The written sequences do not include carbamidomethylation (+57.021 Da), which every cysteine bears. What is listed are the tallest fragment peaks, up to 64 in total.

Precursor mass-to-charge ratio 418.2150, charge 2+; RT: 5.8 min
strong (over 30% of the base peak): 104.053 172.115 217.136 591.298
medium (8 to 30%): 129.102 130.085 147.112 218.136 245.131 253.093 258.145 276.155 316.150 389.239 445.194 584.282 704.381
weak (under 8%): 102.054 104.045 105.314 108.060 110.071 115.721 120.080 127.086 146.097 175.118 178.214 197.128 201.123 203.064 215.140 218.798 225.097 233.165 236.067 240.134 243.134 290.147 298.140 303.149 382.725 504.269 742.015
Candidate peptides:
1) MISDIEK (confident, 99%)
Modifications: none; Chemical formula: C35H62N8O13S; Calculated mass: 834.4157 Da; Error: -0.3 ppm; Matched intensity: 73%; Bonds covered: 6 of 6; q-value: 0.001; Order not fixed by the main ion series: none
Peak assignments: Imm-E = 102.05, Imm-M = 104.05, y1-H2O = 129.10, y1-NH3 = 130.09, y1 = 147.11, int. IS = 201.12, int. SD = 203.06, int. IE-CO = 215.14, a2 = 217.14, int. IE = 243.13, b2 = 245.13, y2-H2O = 258.15, y2 = 276.16, int. ISD-H2O = 298.14, int. ISD = 316.15, y3 = 389.24, int. SDIE = 445.19, y4 = 504.27, y5 = 591.30, y6 = 704.38

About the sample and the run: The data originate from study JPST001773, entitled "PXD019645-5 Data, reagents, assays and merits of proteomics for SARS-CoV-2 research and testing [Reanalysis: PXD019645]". Deep-scale proteomes of cell line models used in SARS-CoV-2 research (Calu-3, Caco-2, ACE2-transfected A549, Vero E6) and proteome changes upon viral infection of Vero E6 cells, reanalysed here. Cleavage enzyme: trypsin. Data acquired on Orbitrap Fusion Lumos.